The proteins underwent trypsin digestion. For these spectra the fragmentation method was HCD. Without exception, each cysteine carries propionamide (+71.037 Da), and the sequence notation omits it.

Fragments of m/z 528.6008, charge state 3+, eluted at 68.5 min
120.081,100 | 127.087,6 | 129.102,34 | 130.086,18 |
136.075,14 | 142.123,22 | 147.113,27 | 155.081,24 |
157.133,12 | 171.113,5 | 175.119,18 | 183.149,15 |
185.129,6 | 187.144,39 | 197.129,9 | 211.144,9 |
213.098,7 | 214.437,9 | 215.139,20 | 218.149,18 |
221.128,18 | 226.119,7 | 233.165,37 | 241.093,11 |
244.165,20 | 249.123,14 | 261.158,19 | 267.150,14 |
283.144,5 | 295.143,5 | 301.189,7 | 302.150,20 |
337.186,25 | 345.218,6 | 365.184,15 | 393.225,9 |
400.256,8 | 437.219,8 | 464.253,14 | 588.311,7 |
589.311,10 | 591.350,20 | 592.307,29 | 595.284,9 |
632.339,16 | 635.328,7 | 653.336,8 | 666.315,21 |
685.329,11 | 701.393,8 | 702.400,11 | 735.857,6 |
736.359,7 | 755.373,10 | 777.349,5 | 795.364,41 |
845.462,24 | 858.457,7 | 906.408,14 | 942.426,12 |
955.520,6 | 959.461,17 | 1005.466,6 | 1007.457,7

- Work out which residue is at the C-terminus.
  That is lysine (K).

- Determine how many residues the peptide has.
  Number of residues: 13.

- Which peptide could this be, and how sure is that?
  ITFFQDRPDVM[+15.9949]AK
Estimated probability: 99%
Runners-up: n/a

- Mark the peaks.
  120.081 F immonium | 129.102 y1-H2O | 130.086 y1-NH3 | 147.113 y1 | 187.144 a2 | 197.129 b2-H2O | 215.139 b2 | 218.149 y2 | 301.189 y3-CH4SO | 365.184 y3 | 400.256 y4-CH4SO | 464.253 y4 | 653.336 y11-CH4SO²⁺ | 685.329 y11²⁺ | 735.857 y12²⁺ | 736.359 y12²⁺ 13C

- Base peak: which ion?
  Assignment for m/z 120.081: F immonium, i.e. the immonium ion of phenylalanine.